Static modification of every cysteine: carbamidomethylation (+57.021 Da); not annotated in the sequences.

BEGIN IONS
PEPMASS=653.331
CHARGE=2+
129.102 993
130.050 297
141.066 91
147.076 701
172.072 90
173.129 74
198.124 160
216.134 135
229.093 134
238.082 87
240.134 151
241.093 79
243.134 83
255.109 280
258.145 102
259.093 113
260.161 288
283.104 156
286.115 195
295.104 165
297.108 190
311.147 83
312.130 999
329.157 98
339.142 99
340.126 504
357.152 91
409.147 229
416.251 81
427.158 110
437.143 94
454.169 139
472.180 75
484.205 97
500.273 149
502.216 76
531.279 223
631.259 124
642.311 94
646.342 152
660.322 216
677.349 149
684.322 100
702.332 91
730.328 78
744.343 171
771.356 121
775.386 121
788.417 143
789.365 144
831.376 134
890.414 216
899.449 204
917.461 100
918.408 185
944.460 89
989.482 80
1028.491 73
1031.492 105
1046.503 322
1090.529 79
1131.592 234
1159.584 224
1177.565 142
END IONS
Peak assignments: y1 (147.076) | y2 (260.161) | y5 (646.342) | y6 (775.386) | y7 (890.414) | y8 (989.482) | y9 (1090.529) | y10 (1177.565) | b2 (216.134) | b4 (416.251) | b5 (531.279) | b6 (660.322) | b7 (788.417) | b8 (917.461) | b9 (1046.503) | b10 (1159.584) | y1-NH3 (130.050) | y2-NH3 (243.134) | b2-H2O (198.124) | b6-H2O (642.311) | b8-H2O (899.449) | b9-H2O (1028.491) | a10 (1131.592) | int(KEEL) (500.273) | int(DEKE) (502.216)
ID: KSTVDEKEELQ (near certain)
Molecular formula: C54H92N14O23
Explained intensity: 40%
Bonds covered: 10 of 10
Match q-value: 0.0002
Protein: Major sperm protein (vpr-1, O44782)
Protein positions: 178-188
Neutral mass: 1304.647 Da
Cleavage: one end was not made by the enzyme
Residues the ladder does not order: none

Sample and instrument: This sample is of Caenorhabditis elegans origin. Conditions of this sample: strain: syp-4::ha(ie29); gfp::cosa-1(meIs8); genotype: HA-tagged SYP-4, GFP-tagged COSA-1; material: meiotic nuclei from germline; time: young adult (48 hours after L1); medium: peptone-enriched nematode growth medium with E. coli OP50; treatment: bait: anti-HA antibody (SYP-4::HA); extract: anti-HA immunoprecipitation, in-gel digestion. The digesting enzyme was chymotrypsin.